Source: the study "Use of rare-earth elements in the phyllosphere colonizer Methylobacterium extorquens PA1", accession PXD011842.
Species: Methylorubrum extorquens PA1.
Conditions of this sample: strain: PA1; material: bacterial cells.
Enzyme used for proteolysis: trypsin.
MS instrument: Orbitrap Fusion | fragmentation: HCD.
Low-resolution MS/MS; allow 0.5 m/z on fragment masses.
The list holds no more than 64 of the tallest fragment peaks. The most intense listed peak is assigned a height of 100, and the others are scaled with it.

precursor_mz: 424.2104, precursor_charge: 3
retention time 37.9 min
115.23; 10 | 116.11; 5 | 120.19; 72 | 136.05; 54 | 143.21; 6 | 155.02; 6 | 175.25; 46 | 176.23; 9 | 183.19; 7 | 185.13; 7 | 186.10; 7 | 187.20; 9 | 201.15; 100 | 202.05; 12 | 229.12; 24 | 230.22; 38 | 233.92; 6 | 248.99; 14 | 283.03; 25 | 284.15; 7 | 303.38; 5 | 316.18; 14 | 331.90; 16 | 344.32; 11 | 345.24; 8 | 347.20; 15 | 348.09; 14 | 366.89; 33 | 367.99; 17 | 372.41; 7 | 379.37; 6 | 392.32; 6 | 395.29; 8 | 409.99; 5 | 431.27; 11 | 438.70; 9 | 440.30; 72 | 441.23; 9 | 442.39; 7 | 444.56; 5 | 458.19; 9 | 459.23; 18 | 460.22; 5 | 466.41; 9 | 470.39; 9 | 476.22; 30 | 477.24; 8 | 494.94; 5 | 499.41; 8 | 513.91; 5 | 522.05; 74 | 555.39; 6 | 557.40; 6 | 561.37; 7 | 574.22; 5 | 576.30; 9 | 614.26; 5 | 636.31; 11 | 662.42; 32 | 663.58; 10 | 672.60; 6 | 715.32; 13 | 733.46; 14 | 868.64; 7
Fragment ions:
175.25,y1 +R
459.23,y4 +GAR
230.22,y4²⁺
574.22,y5 +D
316.18,y6²⁺ +G
366.89,y7²⁺ +T
440.30,y8²⁺ +F
522.05,y9²⁺ +Y
229.12,b2 +DL
115.23,b2²⁺
392.32,b3 +Y
715.32,y7-NH3
431.27,y8-H2O²⁺
201.15,a2
120.19,imm(F)
136.05,imm(Y)
460.22,y4 M+1
Top hit: DLYFTGDGARR, firm, 99%
PTMs: none
Formula: C55H83N17O18
Theoretical neutral mass: 1269.6102 Da
Error: -0.7 ppm
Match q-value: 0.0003
Taxon: Methylorubrum extorquens
Residues the ladder does not order: D1-L2, G8-R10